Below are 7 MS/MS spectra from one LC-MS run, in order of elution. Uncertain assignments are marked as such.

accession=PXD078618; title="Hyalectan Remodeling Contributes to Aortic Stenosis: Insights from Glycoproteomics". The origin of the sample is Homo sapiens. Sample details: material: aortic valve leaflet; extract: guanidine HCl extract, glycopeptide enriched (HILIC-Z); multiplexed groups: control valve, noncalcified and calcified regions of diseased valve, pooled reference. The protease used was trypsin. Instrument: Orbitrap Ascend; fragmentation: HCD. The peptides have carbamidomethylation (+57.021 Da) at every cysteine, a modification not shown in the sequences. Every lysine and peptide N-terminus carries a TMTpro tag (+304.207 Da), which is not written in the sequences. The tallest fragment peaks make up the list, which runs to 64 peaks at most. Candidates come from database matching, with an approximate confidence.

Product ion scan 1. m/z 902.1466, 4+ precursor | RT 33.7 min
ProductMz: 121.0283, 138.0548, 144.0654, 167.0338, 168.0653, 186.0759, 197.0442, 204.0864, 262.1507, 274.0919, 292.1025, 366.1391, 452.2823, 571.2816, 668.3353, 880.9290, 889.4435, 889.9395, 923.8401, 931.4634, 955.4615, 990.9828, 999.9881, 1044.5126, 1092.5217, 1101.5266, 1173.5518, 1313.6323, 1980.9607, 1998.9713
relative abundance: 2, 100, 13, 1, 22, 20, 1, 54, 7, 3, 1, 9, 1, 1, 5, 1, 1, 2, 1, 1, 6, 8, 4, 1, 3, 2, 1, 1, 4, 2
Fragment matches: -
Hits: unidentified

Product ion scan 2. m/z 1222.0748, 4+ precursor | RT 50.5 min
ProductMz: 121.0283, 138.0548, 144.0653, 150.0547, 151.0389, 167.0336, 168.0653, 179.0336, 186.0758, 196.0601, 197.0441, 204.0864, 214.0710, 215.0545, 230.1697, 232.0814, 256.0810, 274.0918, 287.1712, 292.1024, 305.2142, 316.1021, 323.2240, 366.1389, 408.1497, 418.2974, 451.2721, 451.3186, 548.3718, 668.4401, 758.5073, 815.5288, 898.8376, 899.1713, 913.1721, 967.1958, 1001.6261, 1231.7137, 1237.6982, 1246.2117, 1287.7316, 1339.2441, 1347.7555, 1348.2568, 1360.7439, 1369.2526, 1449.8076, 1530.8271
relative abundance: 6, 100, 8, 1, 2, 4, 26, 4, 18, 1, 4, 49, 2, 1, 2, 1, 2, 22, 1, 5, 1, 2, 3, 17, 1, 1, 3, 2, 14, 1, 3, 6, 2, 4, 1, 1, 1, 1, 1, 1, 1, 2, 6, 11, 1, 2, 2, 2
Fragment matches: 451.3186 y1 | 548.3718 y2 | 758.5073 y4 | 815.5288 y5 | 1001.6261 y7 | 1231.7137 y9 | 418.2974 b1 | 668.4401 b3 | 451.2721 b5-H2O²⁺ | 138.0548 HexNAc fragment | 144.0653 HexNAc fragment | 168.0653 HexNAc-2H2O | 186.0758 HexNAc-H2O | 204.0864 HexNAc | 366.1389 HexHexNAc | 898.8376 Y1³⁺ | 1246.2117 Y0²⁺ | 1347.7555 Y1²⁺ | 305.2142 cleaved tag | 899.1713 Y1³⁺ 13C | 1348.2568 Y1²⁺ 13C
Hits:
1. LHINHNNLTESVGPLPK with an N-glycan of about 2394 Da, composition not settled [0.90]

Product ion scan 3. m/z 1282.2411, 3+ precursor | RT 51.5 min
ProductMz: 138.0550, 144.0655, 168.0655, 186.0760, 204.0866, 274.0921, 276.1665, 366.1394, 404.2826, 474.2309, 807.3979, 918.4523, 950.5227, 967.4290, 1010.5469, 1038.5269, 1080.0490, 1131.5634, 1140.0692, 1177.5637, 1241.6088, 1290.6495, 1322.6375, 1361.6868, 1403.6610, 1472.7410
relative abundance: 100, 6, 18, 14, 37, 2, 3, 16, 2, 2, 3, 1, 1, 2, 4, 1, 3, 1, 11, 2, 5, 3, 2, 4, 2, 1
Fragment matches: 276.1665 y2 | 404.2826 b1 | 807.3979 b4 | 967.4290 b5 | 1177.5637 b7 | 1290.6495 b8 | 1361.6868 b9 | 138.0550 HexNAc fragment | 144.0655 HexNAc fragment | 168.0655 HexNAc-2H2O | 186.0760 HexNAc-H2O | 204.0866 HexNAc | 366.1394 HexHexNAc | 1038.5269 Y0²⁺ | 1140.0692 Y1²⁺ | 1241.6088 Y2²⁺ | 1322.6375 Y3²⁺ | 1403.6610 Y4²⁺
Hits:
1. VCQDCPLLAPLNDTR, glycosylated (about 1769 Da of glycan, composition uncertain) [0.90]

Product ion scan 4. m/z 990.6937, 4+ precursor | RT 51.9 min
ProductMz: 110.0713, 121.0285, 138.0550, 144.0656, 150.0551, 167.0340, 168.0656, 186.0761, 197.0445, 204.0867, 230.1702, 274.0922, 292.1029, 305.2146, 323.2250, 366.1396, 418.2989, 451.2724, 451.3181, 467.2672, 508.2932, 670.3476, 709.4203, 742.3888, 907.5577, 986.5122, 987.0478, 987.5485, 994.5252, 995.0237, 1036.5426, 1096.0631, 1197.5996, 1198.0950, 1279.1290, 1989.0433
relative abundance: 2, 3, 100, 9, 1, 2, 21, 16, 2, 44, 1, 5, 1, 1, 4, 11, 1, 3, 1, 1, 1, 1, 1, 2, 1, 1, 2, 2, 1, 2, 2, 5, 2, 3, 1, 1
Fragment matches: 451.2724 y3 | 742.3888 y5 | 418.2989 b1 | 138.0550 HexNAc fragment | 144.0656 HexNAc fragment | 168.0656 HexNAc-2H2O | 186.0761 HexNAc-H2O | 204.0867 HexNAc | 366.1396 HexHexNAc | 994.5252 Y0²⁺ | 1096.0631 Y1²⁺ | 1197.5996 Y2²⁺ | 305.2146 cleaved tag | 995.0237 Y0²⁺ 13C | 1198.0950 Y2²⁺ 13C
Hits:
1. LANLTQGEDQYYLR plus an N-glycan near 1972 Da; its composition is open [0.90]

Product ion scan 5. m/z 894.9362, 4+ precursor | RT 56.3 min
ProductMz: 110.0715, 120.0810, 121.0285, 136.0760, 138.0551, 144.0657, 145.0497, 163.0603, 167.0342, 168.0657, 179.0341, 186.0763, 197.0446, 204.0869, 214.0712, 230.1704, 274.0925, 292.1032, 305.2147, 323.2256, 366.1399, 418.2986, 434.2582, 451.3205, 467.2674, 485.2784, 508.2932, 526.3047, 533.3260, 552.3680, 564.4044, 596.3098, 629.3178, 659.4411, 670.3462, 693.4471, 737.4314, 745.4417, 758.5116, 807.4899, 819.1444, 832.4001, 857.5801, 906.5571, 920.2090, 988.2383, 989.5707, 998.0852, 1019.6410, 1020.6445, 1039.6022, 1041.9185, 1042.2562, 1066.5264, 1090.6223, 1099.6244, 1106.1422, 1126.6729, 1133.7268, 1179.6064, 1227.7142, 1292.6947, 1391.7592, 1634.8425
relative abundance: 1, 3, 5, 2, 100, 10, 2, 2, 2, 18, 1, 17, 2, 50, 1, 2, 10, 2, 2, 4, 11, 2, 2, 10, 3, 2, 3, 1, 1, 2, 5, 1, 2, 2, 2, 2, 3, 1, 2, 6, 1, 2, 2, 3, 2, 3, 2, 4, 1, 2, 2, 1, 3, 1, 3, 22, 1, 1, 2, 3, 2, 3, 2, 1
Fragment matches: 451.3205 y1 | 564.4044 y2 | 693.4471 y3 | 807.4899 y4 | 906.5571 y5 | 1019.6410 y6 | 434.2582 b1 | 533.3260 b2 | 138.0551 HexNAc fragment | 144.0657 HexNAc fragment | 168.0657 HexNAc-2H2O | 186.0763 HexNAc-H2O | 204.0869 HexNAc | 366.1399 HexHexNAc | 998.0852 Y0²⁺ | 1099.6244 Y1²⁺ | 305.2147 cleaved tag
Hits:
1. EVNDTLLVNELK with an N-glycan of about 1582 Da, composition not settled [0.90]

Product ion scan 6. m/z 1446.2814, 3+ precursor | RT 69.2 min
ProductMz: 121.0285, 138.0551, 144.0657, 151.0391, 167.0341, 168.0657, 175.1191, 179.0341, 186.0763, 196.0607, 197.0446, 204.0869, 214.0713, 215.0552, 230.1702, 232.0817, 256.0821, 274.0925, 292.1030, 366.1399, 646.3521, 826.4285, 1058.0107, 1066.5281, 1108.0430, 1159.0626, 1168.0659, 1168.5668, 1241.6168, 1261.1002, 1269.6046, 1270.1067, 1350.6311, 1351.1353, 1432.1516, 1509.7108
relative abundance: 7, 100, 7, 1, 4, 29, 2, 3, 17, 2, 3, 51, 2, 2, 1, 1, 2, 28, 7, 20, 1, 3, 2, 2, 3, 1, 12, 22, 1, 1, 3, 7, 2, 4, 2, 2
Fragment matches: 175.1191 y1 | 646.3521 y5 | 826.4285 b5 | 1241.6168 b9 | 138.0551 HexNAc fragment | 144.0657 HexNAc fragment | 168.0657 HexNAc-2H2O | 186.0763 HexNAc-H2O | 204.0869 HexNAc | 274.0925 NeuAc-H2O | 292.1030 NeuAc | 366.1399 HexHexNAc | 1066.5281 Y0²⁺ | 1168.0659 Y1²⁺ | 1269.6046 Y2²⁺ | 1350.6311 Y3²⁺ | 1168.5668 Y1²⁺ 13C | 1270.1067 Y2²⁺ 13C | 1351.1353 Y3²⁺ 13C
Hits:
1. GTFTDCALAN(HexNAc4Hex5NeuAc2)MTEQIR [0.90]
Precursor mass error: +3.1 ppm

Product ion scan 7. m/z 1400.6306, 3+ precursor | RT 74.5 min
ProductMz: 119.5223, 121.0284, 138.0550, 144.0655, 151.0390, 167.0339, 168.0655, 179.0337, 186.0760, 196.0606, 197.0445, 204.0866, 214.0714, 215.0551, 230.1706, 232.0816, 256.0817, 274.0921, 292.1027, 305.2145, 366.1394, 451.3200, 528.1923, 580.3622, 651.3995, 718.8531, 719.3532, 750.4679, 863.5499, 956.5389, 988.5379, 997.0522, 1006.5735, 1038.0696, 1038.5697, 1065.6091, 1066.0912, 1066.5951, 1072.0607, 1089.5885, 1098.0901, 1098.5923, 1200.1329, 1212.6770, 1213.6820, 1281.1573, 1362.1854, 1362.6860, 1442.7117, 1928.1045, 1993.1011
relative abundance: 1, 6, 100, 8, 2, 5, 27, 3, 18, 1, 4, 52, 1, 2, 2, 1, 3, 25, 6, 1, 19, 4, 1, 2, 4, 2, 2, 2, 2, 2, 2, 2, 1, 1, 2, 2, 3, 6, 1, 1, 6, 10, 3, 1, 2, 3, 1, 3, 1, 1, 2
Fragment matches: -
Hits: unassigned